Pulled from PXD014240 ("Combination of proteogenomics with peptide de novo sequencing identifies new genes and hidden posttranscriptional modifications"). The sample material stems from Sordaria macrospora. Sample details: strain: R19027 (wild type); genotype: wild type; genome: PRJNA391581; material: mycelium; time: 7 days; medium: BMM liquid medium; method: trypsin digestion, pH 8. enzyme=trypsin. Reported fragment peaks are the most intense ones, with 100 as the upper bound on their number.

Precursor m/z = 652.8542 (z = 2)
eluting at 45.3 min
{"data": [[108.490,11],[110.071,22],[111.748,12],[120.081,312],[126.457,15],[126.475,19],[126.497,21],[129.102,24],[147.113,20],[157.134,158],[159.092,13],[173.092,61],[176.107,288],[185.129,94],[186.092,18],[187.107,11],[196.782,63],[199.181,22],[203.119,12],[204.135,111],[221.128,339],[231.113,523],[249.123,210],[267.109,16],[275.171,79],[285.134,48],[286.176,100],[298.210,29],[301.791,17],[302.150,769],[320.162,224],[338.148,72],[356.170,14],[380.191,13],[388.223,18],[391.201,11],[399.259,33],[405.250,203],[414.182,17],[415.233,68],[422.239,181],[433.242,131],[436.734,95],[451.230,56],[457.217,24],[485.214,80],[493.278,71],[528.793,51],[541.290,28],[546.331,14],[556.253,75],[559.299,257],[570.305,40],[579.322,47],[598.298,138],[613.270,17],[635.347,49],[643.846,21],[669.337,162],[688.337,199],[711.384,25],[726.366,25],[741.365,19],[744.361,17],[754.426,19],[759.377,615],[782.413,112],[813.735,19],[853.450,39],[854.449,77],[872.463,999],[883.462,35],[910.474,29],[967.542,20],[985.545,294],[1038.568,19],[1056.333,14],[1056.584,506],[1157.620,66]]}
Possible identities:
  FTAILAEHFAGK	0.99
Modified residues: none
Formula: C62H93N15O16
Calculated monoisotopic mass: 1303.6925 Da
Intensity explained: 85%
Protein: threonine--tRNA ligase (SMACR_03505, A0A8S8ZFC1)
Residues: 646-657
Taxon: Sordaria macrospora
Precursor neutral mass: 1303.694 Da
Residues whose order the peaks leave open: none
Labelled peaks: 147.11 (y1), 204.14 (y2), 275.17 (y3), 422.24 (y4), 559.30 (y5), 688.34 (y6), 759.38 (y7), 380.19 (y7^2), 872.46 (y8), 436.73 (y8^2), 985.55 (y9), 493.28 (y9^2), 1056.58 (y10), 528.79 (y10^2), 1157.62 (y11), 579.32 (y11^2), 249.12 (b2), 320.16 (b3), 433.24 (b4), 546.33 (b5), 883.46 (b8), 129.10 (y1-18), 187.11 (y2-17), 741.37 (y7-18), 854.45 (y8-18), 967.54 (y9-18), 1038.57 (y10-18), 570.31 (y11-18^2), 231.11 (b2-18), 302.15 (b3-18), 415.23 (b4-18), 221.13 (a2), 405.25 (a4), 643.85 (precursor-18^2), 157.13 (int. AI-28), 173.09 (int. TA), 185.13 (int. AI), 267.11 (int. EH), 285.13 (int. HF), 286.18 (int. TAI), 298.21 (int. AIL), 338.15 (int. AEH), 356.17 (int. HFA), 399.26 (int. TAIL), 451.23 (int. LAEH), 485.21 (int. AEHF), 110.07 (imm. H), 120.08 (imm. F)